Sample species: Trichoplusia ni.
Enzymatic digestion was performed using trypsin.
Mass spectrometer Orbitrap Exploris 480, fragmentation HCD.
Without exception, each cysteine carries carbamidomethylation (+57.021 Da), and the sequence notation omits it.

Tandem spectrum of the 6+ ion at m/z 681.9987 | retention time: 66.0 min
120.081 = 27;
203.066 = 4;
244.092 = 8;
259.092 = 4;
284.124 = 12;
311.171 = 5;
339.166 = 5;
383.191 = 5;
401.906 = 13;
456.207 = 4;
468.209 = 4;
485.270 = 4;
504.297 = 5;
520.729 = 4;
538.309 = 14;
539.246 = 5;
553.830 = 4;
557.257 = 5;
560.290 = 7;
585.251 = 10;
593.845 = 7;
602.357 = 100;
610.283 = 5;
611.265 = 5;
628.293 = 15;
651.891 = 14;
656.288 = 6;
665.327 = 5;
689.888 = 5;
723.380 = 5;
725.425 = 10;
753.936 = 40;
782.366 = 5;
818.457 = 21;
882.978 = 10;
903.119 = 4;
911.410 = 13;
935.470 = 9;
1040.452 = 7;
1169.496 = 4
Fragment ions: 504.297 y9^2, 553.830 y10^2, 602.357 y11^2, 401.906 y11^3, 651.891 y12^2, 725.425 y13^2, 753.936 y14^2, 818.457 y15^2, 882.978 y16^2, 903.119 y24^3, 935.470 y25^3, 244.092 b2, 557.257 b5, 628.293 b6, 782.366 b8, 911.410 b9, 593.845 y11-17^2, 339.166 b3-18, 468.209 b4-18, 539.246 b5-18, 610.283 b6-18, 611.265 b6-17, 203.066 int SD, 259.092 int EE, 284.124 int PGE, 383.191 int PGEV, 585.251 int PGEVSD, 120.081 imm. F
Peptide candidates:
1. ENIEAAPGEVSDAPPTKQDDEEEEGFVPVISHGRRPGK, probability 90%
Molecular formula: C174H272N50O64
Theoretical neutral mass: 4085.9566 Da
Error: -2.0 ppm
From protein: La-related protein 1-like (LOC113508673, A0A7E5X2W4)
Observed mass: 4085.949 Da
Residues the ladder does not order: E1-N2, I3-A5, P7-G8, V10-A13, P15-E22, I30-K38